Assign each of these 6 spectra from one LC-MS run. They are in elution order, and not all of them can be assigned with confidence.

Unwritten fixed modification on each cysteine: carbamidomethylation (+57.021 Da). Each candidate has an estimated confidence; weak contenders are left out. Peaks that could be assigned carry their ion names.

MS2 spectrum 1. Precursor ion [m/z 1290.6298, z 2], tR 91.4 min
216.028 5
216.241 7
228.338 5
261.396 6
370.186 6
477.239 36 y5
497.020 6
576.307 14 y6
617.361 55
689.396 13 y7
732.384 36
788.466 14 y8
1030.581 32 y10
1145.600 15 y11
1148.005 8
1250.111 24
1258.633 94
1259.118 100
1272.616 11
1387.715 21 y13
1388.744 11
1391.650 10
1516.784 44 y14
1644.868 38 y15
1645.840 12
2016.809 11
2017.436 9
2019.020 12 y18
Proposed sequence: VM(ox)EDADMKKEEIDEIVLVGGSTR, 65%; VMEDADM(ox)KKEEIDEIVLVGGSTR, 25%

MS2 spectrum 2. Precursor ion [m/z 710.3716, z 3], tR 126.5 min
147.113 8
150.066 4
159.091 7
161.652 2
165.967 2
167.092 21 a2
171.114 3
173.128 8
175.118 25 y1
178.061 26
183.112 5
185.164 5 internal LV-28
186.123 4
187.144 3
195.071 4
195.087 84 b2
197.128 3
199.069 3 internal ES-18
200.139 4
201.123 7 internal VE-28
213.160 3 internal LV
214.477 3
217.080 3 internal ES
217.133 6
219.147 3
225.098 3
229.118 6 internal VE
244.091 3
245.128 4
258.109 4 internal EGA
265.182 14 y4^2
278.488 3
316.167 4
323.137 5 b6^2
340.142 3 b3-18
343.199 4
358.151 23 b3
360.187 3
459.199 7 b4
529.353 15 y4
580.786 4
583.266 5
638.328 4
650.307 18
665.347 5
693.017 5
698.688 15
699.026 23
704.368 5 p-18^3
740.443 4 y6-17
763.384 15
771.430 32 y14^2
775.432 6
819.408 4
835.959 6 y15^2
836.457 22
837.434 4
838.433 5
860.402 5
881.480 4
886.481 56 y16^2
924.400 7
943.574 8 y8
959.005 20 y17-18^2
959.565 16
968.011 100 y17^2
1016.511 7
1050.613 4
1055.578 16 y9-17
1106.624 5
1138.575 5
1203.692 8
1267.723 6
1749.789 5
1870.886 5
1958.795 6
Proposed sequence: GHYTEGAELVESVLDVVRR, 90%
Modified residues: none
Calculated mass: 2128.0913 Da

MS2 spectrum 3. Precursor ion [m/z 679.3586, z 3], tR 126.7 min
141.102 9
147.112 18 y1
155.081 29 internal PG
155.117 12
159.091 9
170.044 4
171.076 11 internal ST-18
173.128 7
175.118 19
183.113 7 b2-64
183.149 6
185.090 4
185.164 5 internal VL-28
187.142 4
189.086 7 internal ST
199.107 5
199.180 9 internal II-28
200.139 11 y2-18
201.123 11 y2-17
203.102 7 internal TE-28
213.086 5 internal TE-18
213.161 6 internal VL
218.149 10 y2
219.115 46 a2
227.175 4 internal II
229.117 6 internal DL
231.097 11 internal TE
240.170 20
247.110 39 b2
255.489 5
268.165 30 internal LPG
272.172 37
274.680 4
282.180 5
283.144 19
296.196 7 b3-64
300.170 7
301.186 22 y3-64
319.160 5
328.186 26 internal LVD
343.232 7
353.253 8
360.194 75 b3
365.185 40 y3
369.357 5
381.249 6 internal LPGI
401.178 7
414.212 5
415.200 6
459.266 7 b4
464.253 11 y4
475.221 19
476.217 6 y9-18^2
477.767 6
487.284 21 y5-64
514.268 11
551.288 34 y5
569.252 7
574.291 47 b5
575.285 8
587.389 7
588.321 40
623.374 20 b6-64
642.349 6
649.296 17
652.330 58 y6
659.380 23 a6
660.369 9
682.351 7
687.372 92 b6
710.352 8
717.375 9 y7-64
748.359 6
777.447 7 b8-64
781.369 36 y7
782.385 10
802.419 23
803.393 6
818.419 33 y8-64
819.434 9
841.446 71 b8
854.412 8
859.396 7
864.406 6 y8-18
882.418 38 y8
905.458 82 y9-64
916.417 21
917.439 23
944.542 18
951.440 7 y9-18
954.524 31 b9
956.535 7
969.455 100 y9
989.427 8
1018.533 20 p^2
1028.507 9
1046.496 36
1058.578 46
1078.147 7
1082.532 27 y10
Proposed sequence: M(ox)VLVDLPGIISTETSVM(ox)AK, 99%
Modified residues: oxidation on M1 and oxidation on M17
Calculated mass: 2035.0581 Da

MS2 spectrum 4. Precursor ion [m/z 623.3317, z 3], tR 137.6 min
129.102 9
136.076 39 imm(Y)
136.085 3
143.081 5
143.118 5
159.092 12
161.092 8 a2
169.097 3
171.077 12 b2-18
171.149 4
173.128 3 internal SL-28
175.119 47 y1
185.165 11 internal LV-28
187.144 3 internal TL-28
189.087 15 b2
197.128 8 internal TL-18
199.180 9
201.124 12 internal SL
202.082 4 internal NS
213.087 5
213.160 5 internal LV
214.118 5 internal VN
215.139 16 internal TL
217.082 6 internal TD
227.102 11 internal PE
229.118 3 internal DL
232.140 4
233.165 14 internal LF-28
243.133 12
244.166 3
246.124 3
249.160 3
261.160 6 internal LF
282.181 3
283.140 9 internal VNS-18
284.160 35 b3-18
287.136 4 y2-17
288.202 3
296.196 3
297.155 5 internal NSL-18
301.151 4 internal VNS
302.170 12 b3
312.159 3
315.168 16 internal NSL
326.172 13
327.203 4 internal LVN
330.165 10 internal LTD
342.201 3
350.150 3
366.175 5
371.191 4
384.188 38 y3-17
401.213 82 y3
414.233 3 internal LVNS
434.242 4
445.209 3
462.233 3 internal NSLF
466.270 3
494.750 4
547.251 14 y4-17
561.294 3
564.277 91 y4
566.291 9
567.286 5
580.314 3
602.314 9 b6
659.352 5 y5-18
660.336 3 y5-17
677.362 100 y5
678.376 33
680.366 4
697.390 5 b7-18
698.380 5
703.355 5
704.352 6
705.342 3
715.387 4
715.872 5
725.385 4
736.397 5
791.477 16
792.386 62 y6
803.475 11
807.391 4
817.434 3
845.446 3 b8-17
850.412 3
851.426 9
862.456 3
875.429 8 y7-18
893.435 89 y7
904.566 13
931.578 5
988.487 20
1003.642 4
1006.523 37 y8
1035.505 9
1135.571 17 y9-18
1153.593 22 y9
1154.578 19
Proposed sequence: STLVNSLFLTDLYPER, 99%
Modified residues: none
Calculated mass: 1866.9727 Da

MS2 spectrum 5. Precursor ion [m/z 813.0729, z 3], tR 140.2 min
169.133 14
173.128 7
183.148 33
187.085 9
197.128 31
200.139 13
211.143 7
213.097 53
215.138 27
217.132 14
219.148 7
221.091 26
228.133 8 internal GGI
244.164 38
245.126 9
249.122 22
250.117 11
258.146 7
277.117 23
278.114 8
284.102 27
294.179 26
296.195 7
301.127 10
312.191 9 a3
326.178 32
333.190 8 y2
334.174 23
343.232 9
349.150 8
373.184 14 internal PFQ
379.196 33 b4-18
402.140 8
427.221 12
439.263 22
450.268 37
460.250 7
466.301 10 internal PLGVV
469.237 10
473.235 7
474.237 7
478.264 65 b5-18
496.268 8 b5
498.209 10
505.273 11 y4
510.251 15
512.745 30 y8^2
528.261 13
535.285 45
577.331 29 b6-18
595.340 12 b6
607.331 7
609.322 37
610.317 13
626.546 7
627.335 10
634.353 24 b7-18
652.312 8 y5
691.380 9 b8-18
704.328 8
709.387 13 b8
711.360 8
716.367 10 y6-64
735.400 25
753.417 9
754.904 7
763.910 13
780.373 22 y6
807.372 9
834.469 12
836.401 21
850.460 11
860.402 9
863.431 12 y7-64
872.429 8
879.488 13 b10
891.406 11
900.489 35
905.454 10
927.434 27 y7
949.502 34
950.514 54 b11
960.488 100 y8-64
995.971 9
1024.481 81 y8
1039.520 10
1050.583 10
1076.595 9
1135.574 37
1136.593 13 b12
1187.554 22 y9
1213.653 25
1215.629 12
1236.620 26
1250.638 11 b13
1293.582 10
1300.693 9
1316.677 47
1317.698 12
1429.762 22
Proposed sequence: EPLGVVGGIGAWNYPFQM(ox)ATWK, 99%
Modified residues: oxidation on M18
Calculated mass: 2436.1936 Da

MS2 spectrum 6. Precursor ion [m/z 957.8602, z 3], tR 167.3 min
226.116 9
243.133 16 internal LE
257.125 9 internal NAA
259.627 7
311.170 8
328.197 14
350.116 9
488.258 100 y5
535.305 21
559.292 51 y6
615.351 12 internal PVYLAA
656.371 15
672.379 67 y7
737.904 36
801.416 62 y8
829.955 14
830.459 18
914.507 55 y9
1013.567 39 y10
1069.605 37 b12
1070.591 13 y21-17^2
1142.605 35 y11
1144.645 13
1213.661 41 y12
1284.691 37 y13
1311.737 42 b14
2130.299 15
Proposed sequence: VGAGAPVYLAAVLEYLAAEVLELAGNAAR, 90%
Modified residues: none
Calculated mass: 2870.5542 Da

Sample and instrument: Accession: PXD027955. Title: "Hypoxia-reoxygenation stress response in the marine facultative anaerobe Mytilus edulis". The biological source of the sample is Mytilus edulis. Experimental condition: material: digestive gland mitochondria; extract: phosphoprotein enrichment; treatment: hypoxia-reoxygenation (10 min anoxia, 15 min reoxygenation). The digestion used trypsin. Recorded on Q Exactive.